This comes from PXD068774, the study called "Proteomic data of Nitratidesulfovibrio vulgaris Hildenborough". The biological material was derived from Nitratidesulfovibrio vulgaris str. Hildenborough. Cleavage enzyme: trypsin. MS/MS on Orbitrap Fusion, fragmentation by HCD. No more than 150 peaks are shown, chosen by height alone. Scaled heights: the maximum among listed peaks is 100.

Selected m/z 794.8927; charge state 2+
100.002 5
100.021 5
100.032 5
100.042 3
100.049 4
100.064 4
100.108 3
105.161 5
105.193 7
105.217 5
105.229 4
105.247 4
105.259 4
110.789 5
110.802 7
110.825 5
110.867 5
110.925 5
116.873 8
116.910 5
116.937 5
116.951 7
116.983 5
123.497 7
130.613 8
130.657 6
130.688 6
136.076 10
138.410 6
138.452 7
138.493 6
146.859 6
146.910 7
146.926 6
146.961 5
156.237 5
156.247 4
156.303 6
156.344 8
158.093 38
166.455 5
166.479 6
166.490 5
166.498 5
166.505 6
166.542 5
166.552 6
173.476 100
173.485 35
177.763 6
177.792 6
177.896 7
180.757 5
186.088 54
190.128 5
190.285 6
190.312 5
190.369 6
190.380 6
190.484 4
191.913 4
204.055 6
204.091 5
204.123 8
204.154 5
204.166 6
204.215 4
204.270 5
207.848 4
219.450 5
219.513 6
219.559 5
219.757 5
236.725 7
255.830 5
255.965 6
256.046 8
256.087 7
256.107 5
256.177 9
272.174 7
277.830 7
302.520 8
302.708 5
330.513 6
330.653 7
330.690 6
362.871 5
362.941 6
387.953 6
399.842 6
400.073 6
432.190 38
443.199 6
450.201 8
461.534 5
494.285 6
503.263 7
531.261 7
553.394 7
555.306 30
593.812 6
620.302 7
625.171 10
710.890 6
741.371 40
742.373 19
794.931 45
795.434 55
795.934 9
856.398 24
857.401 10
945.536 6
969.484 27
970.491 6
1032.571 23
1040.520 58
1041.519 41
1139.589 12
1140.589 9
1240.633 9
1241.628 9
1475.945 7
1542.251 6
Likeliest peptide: (cam)-GAYTVAIDGEPWPR
Conf.: leaning
Marked peaks:
m/z 136.076: immonium Y
m/z 158.093: a2
m/z 186.088: b2
m/z 272.174: y2
m/z 432.190: b4-18
m/z 450.201: b4
m/z 531.261: b5-18
m/z 555.306: y4
m/z 620.302: b6
m/z 741.371: y6
m/z 742.373: y6 iso1
m/z 856.398: y7
m/z 857.401: y7 iso1
m/z 969.484: y8
m/z 970.491: y8 iso1
m/z 1040.520: y9
m/z 1041.519: y9 iso1
m/z 1139.589: y10
m/z 1140.589: y10 iso1
m/z 1240.633: y11
m/z 1241.628: y11 iso1